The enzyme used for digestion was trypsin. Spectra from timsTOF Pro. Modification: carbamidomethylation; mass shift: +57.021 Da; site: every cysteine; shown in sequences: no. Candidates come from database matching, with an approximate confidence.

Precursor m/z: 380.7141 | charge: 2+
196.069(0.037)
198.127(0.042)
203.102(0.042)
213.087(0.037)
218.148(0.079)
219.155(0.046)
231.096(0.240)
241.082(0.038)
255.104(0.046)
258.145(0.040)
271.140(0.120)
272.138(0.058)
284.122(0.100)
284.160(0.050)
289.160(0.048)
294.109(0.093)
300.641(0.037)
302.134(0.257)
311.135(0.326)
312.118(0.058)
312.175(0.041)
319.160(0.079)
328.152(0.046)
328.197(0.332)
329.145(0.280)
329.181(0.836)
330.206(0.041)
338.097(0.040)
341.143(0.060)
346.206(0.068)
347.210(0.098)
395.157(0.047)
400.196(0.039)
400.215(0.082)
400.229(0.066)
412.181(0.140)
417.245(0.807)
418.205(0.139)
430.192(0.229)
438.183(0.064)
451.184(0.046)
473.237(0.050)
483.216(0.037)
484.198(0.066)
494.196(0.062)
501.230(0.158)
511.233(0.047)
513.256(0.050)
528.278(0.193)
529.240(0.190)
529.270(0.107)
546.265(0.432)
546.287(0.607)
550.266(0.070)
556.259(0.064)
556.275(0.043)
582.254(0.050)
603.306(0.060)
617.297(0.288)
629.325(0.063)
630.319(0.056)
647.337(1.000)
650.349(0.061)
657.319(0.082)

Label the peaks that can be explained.
218.15 y2 +AK; 346.21 y3 +Q; 417.25 y4 +A; 546.29 y5 +E; 647.34 y6 +T; 328.20 y3-H2O; 329.18 y3-NH3; 400.22 y4-NH3; 528.28 y5-H2O; 529.27 y5-NH3; 629.33 y6-H2O; 630.32 y6-NH3; 203.10 int(TE-CO); 213.09 int(TE-H2O); 231.10 int(TE); 271.14 int(AQA); 284.12 int(TEA-H2O); 302.13 int(TEA); 311.14 int(EAQ-H2O); 329.15 int(EAQ); 430.19 int(TEAQ)

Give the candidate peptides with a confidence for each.
1) LTEAQAK, high

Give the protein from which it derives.
Nucleoside diphosphate kinase (ndk, B8GW43), residues 41 to 47.

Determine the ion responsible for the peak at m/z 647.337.
m/z 647.337 is labelled y6, which refers to the last 6 residues (TEAQAK), charge 1+.

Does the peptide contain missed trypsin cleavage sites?
No missed sites.

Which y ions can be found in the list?
y2, y3, y4, y5 and y6.